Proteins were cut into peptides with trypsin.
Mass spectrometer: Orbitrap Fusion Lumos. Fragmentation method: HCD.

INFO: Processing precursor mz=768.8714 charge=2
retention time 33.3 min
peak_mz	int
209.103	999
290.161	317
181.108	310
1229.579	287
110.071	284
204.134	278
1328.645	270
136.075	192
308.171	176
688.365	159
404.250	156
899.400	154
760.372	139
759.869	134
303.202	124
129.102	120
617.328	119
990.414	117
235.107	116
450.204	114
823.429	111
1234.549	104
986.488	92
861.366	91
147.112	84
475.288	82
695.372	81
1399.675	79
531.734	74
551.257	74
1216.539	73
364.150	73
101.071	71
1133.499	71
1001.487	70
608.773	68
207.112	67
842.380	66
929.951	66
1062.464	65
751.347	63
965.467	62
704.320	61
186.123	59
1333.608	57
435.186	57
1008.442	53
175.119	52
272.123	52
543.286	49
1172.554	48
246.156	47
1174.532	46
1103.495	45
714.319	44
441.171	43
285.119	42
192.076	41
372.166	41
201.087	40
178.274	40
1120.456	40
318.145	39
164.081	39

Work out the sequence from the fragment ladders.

The precursor at m/z 768.8714, charge 2+, has a neutral mass of 1535.728 Da.

y series (read from the C-terminus; start 19.018, water plus a proton):
y1 147.112: +128.094 = K
y2 204.134: +57.022 = G
y3 303.202: +99.068 = V
y4 404.250: +101.048 = T
y5 475.288: +71.038 = A
y7 695.372: +220.084 = a gap consistent with G + Y
y? 823.429: +128.057 = a gap consistent with Q, or A + G
y? 986.488: +163.059 = Y
y? 1172.554: +186.066 = a gap consistent with W, or A + D, or E + G
y? 1229.579: +57.025 = G
y? 1328.645: +99.066 = V
y? 1399.675: +71.030 = A
Between the last y ion and the whole peptide (MH+): 137.06 = H

b-ion ladder, read starting at the N-terminus, from a single proton (1.007):
b2 209.103: +208.096 = a gap consistent with A + H
b3 308.171: +99.068 = V
b? 551.257: +243.086 = a gap consistent with D + Q, or E + N, or G + W
b? 714.319: +163.062 = Y
b? 842.380: +128.061 = a gap consistent with Q, or A + G
b? 899.400: +57.020 = G
b? 1062.464: +163.064 = Y
b? 1133.499: +71.035 = A
b? 1234.549: +101.050 = T
b? 1333.608: +99.059 = V
From: last b ion; to: whole peptide (MH+ - H2O); difference: 185.12 = a gap consistent with G + K

What the steps support is HAVG<gap 186.066>Y<gap 128.061>GYATVGK; they leave the rest open.

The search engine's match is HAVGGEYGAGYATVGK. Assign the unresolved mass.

- GE: calculated 186.064, observed 186.066
- GA: calculated 128.059, observed 128.061
Peptide mass: 1535.737 Da (calculated).

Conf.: 90%
Peak labels: 147.112 is y1 +K; 204.134 is y2 +G; 303.202 is y3 +V; 404.250 is y4 +T; 475.288 is y5 +A; 695.372 is y7 +GY; 823.429 is y9 +GA; 986.488 is y10 +Y; 1172.554 is y12 +GE; 1229.579 is y13 +G; 1328.645 is y14 +V; 1399.675 is y15 +A; 209.103 is b2 +HA; 308.171 is b3 +V; 551.257 is b6 +GGE; 714.319 is b7 +Y; 842.380 is b9 +GA; 899.400 is b10 +G; 450.204 is b10++; 1062.464 is b11 +Y; 531.734 is b11++; 1133.499 is b12 +A; 1234.549 is b13 +T; 1333.608 is b14 +V; 129.102 is y1-H2O; 186.123 is y2-H2O; 290.161 is b3-H2O; 1216.539 is b13-H2O; 608.773 is b13-H2O++; 181.108 is a2; 759.869 is p-H2O++; 207.112 is internal YA-CO; 235.107 is internal YA; 110.071 is H immonium; 136.075 is Y immonium; 760.372 is p-H2O++ M+1